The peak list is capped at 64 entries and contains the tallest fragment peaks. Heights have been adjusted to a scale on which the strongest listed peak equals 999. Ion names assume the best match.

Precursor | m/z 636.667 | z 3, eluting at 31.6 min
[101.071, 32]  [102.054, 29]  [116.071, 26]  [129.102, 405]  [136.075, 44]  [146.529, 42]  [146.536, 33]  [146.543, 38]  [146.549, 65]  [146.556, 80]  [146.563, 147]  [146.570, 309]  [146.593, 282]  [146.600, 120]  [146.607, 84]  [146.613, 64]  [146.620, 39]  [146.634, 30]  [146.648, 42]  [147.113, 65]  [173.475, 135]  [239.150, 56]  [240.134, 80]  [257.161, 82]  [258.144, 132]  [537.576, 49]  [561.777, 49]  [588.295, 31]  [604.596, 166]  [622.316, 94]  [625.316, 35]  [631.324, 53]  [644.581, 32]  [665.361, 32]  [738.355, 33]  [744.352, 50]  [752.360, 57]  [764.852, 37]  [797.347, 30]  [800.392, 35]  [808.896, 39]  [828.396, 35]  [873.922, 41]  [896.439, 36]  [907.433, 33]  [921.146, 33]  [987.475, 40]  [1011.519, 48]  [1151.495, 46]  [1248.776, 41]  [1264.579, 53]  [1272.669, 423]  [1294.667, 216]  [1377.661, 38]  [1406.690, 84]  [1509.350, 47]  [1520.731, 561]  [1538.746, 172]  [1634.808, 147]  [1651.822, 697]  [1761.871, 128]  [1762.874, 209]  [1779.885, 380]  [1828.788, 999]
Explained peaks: 101.071 is immonium Q; 102.054 is immonium E; 129.102 is y1-H2O; 136.075 is immonium Y; 147.113 is y1; 239.150 is b2-H2O; 240.134 is b2-NH3; 257.161 is b2; 258.144 is y2-NH3; 622.316 is b11++; 665.361 is y5; 752.360 is b13-NH3++; 808.896 is b14-NH3++; 1294.667 is y11; 1406.690 is b12; 1520.731 is b13; 1538.746 is y13; 1634.808 is y14-NH3; 1651.822 is y14; 1761.871 is b15; 1762.874 is b15 M+1; 1779.885 is y15
Likeliest peptide: KQLEDGRTLSDYNIQK
ID confidence: very strong
Close rivals: -
Modified residues: none
Chemical formula: C81H134N24O29
Calculated monoisotopic mass: 1906.9749 Da
Bond coverage: 8 of 15
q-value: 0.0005

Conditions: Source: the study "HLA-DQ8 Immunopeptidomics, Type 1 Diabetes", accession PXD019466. The specimen is from Homo sapiens. Recorded for this sample: material: B lymphoblastoid cells (EBV-transformed), HLA-DQ8 immunopurified peptides; extract: anti-HLA-DQ immunoaffinity, acid elution. Which protease was used? None; the peptides were measured undigested. The instrument in this experiment was Orbitrap Fusion.